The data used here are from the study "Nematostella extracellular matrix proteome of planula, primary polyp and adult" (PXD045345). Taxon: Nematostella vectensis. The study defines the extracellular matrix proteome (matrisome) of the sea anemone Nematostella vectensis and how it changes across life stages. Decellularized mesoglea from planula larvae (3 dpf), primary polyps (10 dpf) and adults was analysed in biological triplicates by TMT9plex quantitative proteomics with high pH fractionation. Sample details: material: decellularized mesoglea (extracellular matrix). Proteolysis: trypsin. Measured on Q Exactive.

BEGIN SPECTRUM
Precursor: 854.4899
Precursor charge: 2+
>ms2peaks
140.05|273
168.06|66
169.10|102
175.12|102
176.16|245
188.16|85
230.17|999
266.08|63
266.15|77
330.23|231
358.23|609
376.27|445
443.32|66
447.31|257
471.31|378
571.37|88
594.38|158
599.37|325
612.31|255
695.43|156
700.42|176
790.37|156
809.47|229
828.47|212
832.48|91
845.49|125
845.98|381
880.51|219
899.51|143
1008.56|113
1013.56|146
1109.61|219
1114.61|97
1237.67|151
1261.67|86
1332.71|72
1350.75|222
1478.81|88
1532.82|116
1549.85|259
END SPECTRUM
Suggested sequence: [+229.1629]-QLQTQANTFAK[+229.1629] - firm, 99%
Modifications: a TMT 6/10/11-plex tag on the N-terminus and a TMT 6/10/11-plex tag on K11
Elemental formula: C70[13C]8H128N18[15N]2O22
Calculated monoisotopic mass: 1706.9721 Da
Mass error: -4.0 ppm
Bond coverage: 10 of 10
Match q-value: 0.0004
Protein: Biogenesis of lysosome-related organelles complex 1 subunit 1 (NEMVEDRAFT_v1g164044, A7RY21)
Species: Nematostella vectensis
Interpreted peaks: 230.17 -> tag ion | 330.23 -> a1 | 358.23 -> b1 | 376.27 -> y1 | 443.32 -> a2 | 447.31 -> y2 | 471.31 -> b2 | 571.37 -> a3 | 594.38 -> y3 | 599.37 -> b3 | 695.43 -> y4 | 700.42 -> b4 | 809.47 -> y5 | 828.47 -> b5 | 845.49 -> prec-H2O++ | 845.98 -> prec-NH3++ | 880.51 -> y6 | 899.51 -> b6 | 1008.56 -> y7 | 1013.56 -> b7 | 1109.61 -> y8 | 1114.61 -> b8 | 1237.67 -> y9 | 1261.67 -> b9 | 1332.71 -> b10 | 1350.75 -> y10